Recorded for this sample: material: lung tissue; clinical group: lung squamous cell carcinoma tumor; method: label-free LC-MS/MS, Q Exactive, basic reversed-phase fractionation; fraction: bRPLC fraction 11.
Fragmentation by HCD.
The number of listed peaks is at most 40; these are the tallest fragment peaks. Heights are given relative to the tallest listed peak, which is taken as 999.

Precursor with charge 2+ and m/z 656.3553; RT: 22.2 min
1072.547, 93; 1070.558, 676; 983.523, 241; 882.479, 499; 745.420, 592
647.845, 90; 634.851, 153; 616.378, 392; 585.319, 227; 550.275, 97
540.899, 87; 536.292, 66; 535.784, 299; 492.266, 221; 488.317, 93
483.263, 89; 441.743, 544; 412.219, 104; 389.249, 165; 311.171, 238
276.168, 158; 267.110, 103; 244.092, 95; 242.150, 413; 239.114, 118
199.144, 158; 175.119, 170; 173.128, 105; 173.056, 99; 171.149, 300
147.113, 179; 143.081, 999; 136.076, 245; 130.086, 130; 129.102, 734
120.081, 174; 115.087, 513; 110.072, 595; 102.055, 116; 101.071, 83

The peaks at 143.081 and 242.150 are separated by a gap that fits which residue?
The gap amounts to 99.069; the matching residue is valine (V) at residue mass 99.068.

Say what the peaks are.
276.168 y2 +RT
389.249 y3 +L
488.317 y4 +V
616.378 y5 +Q
745.420 y6 +E
882.479 y7 +H
441.743 y7++
983.523 y8 +T
492.266 y8++
1070.558 y9 +S
535.784 y9++
585.319 y10++ +V
143.081 b1 +[Carbamyl]-V
242.150 b2 +V
102.055 y1-H2O
483.263 y8-H2O++
311.171 b3-H2O
412.219 b4-H2O
115.087 a1
647.845 precursor-NH3++
239.114 internal-TH
267.110 internal-HE
101.071 imm. Q
110.072 imm. H

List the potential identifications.
[Carbamyl]-VVSTHEQVLRT (0.99)

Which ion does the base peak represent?
The peak at m/z 143.081 comes from b1, that is, the first residue (V), charge 1+.

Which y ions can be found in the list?
y2, y3, y4, y5, y6, y7, y8, y9 and y10.

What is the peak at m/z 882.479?
The peak at m/z 882.479 is assigned to y7, which represents the last 7 residues (HEQVLRT), charge 1+.